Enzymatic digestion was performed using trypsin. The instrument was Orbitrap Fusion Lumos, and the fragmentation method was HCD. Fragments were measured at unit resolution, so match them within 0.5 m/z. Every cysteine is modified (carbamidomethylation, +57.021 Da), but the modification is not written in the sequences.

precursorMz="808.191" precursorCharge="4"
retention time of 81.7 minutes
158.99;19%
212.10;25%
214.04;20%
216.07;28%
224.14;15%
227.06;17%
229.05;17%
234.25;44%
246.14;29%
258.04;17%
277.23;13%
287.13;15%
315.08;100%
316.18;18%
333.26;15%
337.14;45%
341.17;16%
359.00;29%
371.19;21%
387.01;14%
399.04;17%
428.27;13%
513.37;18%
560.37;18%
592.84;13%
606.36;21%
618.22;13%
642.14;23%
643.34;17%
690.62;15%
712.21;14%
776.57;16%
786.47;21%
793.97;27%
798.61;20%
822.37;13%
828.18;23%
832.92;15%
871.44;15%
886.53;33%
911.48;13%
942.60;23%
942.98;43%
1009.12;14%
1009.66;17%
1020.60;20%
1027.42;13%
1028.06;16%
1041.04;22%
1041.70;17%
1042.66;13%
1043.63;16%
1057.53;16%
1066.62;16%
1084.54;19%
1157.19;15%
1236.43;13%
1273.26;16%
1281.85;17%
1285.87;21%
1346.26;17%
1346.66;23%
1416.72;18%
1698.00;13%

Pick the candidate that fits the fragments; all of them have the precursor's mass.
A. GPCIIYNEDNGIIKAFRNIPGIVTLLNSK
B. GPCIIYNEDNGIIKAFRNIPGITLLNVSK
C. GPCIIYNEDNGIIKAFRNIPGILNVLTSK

GPCIIYNEDNGIIKAFRNIPGITLLNVSK, listed as B.

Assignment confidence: 0.99
Ion assignments: 234.25: y2; 333.26: y3; 224.14: y4++; 560.37: y5; 337.14: y6++; 1041.70: y10; 786.47: y14++; 822.37: y15++; 886.53: y16++; 942.98: y17++; 1028.06: y19++; 1084.54: y20++; 315.08: b3; 428.27: b4; 1346.66: b12; 287.13: a3; 513.37: a5; 1042.66: y10 iso1